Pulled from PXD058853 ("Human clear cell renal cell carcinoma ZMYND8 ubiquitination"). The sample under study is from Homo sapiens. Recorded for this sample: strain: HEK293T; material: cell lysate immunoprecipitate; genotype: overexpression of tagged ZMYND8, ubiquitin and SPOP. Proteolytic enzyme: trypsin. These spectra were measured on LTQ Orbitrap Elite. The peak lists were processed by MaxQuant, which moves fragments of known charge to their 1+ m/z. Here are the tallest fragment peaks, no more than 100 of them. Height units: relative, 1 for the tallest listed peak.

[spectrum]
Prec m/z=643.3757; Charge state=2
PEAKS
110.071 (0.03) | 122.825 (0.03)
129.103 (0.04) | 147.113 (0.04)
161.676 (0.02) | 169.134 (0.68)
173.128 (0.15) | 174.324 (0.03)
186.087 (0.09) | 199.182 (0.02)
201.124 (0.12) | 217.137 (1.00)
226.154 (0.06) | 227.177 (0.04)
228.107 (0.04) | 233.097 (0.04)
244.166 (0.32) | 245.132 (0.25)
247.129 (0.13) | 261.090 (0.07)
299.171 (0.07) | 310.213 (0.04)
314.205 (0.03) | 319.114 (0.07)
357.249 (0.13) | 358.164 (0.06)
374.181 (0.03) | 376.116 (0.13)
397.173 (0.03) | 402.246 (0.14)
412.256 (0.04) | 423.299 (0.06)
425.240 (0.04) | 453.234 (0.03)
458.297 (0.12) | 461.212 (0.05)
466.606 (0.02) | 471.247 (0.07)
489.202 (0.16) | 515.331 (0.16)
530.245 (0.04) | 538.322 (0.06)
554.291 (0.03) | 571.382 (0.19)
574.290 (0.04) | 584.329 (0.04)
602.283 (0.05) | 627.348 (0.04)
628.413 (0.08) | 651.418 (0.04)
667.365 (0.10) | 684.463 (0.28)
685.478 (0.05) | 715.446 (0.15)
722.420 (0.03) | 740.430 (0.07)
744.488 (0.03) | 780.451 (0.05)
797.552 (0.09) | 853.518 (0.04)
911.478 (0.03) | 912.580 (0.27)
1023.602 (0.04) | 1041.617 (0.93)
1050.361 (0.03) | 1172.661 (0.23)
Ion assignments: a2 = 217.14, y9 = 1041.62, y2 = 244.17, y6 = 684.46, y8 = 912.58, b2 = 245.13, y10 = 1172.66, y5 = 571.38, b4 = 489.20, y3 = 357.25, MED internal = 376.12, y4 = 458.30, y7 = 797.55, ME internal = 261.09, EDII internal = 471.25, EDI internal = 358.16, y2-H2O = 226.15, b5 = 602.28, y1 = 147.11, y9-H2O = 1023.60, a5 = 574.29, ME-CO internal = 233.10, y1-H2O = 129.10, II internal = 227.18, II-CO internal = 199.18
Top hit: IMEDIILTLPK
Assignment confidence: 99%
Mods: none
Elemental formula: C59H104N12O17S
Error: +0.4 ppm
Matched intensity: 61%
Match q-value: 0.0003
Taxon: Homo sapiens
Peptide ends: one end was not made by the enzyme
Residues the ladder does not order: none